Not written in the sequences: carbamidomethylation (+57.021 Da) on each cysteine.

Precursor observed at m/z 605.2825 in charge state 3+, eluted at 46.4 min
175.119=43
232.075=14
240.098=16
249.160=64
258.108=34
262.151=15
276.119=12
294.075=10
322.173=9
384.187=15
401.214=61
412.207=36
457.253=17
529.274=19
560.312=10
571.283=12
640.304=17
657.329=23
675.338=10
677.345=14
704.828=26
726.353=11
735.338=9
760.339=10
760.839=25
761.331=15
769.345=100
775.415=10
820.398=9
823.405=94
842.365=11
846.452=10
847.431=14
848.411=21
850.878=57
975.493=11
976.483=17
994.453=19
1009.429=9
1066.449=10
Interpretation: LYEERESSYQQPER (prob. 0.99)
Modifications: none | Elemental formula: C77H116N22O29 | Theoretical neutral mass: 1812.8279 Da | Error: -1.2 ppm | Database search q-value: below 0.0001 | Protein's organism: Ruegeria pomeroyi
Peak labels: y1 175.12, y3 401.21, y4 529.27, y5 657.33, y10(2+) 640.30, y11(2+) 704.83, y12(2+) 769.35, y13(2+) 850.88, b8 994.45, y3-NH3 384.19, y12-H2O(2+) 760.34, y12-NH3(2+) 760.84, y13-NH3(2+) 842.37, a2 249.16

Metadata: Species in the dataset: Alteromonas macleodii and Ruegeria pomeroyi DSS-3. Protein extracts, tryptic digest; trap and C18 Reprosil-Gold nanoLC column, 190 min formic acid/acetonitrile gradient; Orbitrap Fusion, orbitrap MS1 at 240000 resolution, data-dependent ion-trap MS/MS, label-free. Experimental condition: strain: DSS-3; material: cells; medium: acetate. For digestion, trypsin was used. Instrument used: Orbitrap Fusion.